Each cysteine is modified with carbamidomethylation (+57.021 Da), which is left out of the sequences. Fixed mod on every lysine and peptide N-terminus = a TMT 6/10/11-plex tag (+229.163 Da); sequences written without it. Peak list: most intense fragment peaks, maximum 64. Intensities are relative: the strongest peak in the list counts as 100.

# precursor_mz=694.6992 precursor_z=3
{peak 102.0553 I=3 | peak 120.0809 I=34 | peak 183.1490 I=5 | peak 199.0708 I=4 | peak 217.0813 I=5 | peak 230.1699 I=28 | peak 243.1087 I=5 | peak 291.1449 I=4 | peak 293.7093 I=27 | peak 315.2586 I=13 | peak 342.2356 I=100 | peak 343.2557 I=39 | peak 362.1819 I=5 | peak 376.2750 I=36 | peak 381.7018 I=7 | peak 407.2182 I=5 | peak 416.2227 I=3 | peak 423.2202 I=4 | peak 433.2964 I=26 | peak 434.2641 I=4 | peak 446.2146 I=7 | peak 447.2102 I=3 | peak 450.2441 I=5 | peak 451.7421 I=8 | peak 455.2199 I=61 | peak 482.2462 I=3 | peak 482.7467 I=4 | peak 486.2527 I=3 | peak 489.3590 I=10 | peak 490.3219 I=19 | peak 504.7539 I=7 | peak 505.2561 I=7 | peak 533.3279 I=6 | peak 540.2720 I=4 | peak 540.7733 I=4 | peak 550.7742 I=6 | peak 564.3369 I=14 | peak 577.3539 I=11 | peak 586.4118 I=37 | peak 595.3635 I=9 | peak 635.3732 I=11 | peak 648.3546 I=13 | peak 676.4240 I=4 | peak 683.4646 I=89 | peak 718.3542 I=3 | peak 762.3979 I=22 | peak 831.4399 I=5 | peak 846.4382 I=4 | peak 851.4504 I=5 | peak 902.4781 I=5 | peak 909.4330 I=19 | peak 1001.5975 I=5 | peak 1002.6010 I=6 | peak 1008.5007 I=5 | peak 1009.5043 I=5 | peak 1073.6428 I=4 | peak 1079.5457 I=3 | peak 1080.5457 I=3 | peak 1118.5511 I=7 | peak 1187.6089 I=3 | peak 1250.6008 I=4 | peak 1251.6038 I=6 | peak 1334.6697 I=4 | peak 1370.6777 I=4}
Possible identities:
1) AQN[+0.9840]SSIASELSEAMGK - leaning, 75%
2) AQ[+0.9840]NSSIASELSEAMGK - doubtful, 10%
The site of the modification is ambiguous.
Fragment matches for the leading candidate: 102.0553 is E immonium; 230.1699 is whole tag; 376.2750 is y1; 433.2964 is y2; 564.3369 is y3; 635.3732 is y4; 718.3542 is b5; 831.4399 is b6; 851.4504 is y6; 902.4781 is b7; 1118.5511 is b9

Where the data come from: The sample was prepared from Oceanidesulfovibrio marinus. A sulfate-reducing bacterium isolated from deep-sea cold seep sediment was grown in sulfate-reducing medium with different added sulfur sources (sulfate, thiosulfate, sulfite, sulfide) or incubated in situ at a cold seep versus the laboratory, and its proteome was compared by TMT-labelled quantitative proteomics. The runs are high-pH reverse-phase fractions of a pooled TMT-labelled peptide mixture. Sample conditions: run type: fraction series; strain: CS1; material: cells. Proteolysis was carried out with trypsin. Instrument used: Q Exactive Plus. Fragmentation used: HCD.